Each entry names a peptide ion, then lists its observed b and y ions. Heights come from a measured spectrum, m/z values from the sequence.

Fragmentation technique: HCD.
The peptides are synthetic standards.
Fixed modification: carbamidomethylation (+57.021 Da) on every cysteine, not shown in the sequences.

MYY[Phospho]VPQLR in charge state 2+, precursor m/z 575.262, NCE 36
175.12;16 y1
257.16;2 y4(2+)
288.20;11 y2
295.11;22 b2
416.26;3 y3
509.74;4 y7(2+)
513.31;100 y4
538.14;33 b3
612.38;37 y5
637.21;2 b4
855.41;69 y6
1018.48;28 y7

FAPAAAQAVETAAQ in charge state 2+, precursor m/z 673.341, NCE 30
147.08;100 y1
218.11;49 y2
219.11;9 b2
289.15;7 y3
316.17;2 b3
387.20;5 b4
390.20;6 y4
458.24;7 b5
519.24;6 y5
529.28;12 b6
618.31;4 y6
657.34;7 b7
728.37;12 b8
827.44;9 b9
956.48;3 b10
1057.53;3 b11
1127.57;2 y12
1199.61;2 b13

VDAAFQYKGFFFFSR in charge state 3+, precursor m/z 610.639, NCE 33
175.12;11 y1
215.10;82 b2
262.15;11 y2
286.14;33 b3
357.18;5 b4
409.22;21 y3
504.25;1 b5
518.27;10 y8(2+)
556.29;26 y4
599.81;12 y9(2+)
663.84;10 y10(2+)
703.36;26 y5
737.37;38 y11(2+)
772.89;22 y12(2+)
808.41;47 y13(2+)
850.42;15 y6
865.92;58 y14(2+)
907.45;100 y7
980.48;1 b9
1035.54;46 y8
1127.55;1 b10
1198.60;46 y9
1326.66;13 y10
1473.73;3 y11

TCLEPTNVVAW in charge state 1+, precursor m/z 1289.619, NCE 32
205.10;7 y1
262.09;80 b2
276.13;7 y2
375.17;67 b3
504.21;87 b4
601.27;10 b5
702.31;17 b6
786.41;53 y7
816.36;30 b7
915.42;100 b8
1014.49;20 b9
1085.53;7 b10

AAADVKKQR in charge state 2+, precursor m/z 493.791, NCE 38
143.08;35 b2
175.12;100 y1
214.12;7 b3
280.19;6 y4(2+)
303.18;14 y2
329.15;12 b4
329.72;23 y5(2+)
387.24;10 y6(2+)
422.75;17 y7(2+)
431.27;32 y3
458.27;20 y8(2+)
559.37;40 y4
773.46;26 y6
844.50;31 y7
915.54;4 y8

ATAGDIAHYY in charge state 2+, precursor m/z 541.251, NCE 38
173.09;88 b2
182.08;14 y1
333.67;1 y5(2+)
345.14;34 y2
416.18;2 b5
482.20;100 y3
529.26;2 b6
553.24;39 y4
666.32;22 y5
781.35;11 y6
838.37;40 y7
909.41;27 y8
1010.46;2 y9

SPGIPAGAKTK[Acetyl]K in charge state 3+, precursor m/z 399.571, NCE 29
147.11;2 y1
185.09;8 b2
242.11;9 b3
273.68;3 y4(2+)
309.20;2 y5(2+)
317.22;6 y2
337.71;5 y6(2+)
355.20;3 b4
373.23;5 y7(2+)
421.76;100 y8(2+)
478.30;3 y9(2+)
506.81;7 y10(2+)
546.36;8 y4
555.34;2 y11(2+)
617.40;2 y5
674.42;16 y6
745.46;11 y7
842.51;14 y8

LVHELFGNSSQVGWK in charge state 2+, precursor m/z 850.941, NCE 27
147.11;4 y1
333.19;4 y2
350.22;26 b3
390.21;16 y3
479.26;29 b4
489.28;9 y4
592.35;29 b5
617.34;1 y5
704.37;4 y6
739.41;19 b6
744.87;100 y13(2+)
777.89;1 b14(2+)
791.40;6 y7
794.40;7 y14(2+)
796.44;4 b7
905.45;7 y8
910.48;3 b8
962.47;39 y9
997.51;3 b9
1109.54;41 y10
1212.60;4 b11
1222.62;28 y11
1311.67;7 b12
1351.66;19 y12
1368.69;3 b13
1488.72;3 y13

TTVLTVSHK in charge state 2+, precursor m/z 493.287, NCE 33
147.11;9 y1
203.10;47 b2
302.17;12 b3
342.71;5 y6(2+)
371.20;35 y3
392.24;8 y7(2+)
415.26;3 b4
442.76;4 y8(2+)
470.27;20 y4
571.32;80 y5
684.40;100 y6
783.47;71 y7
884.52;6 y8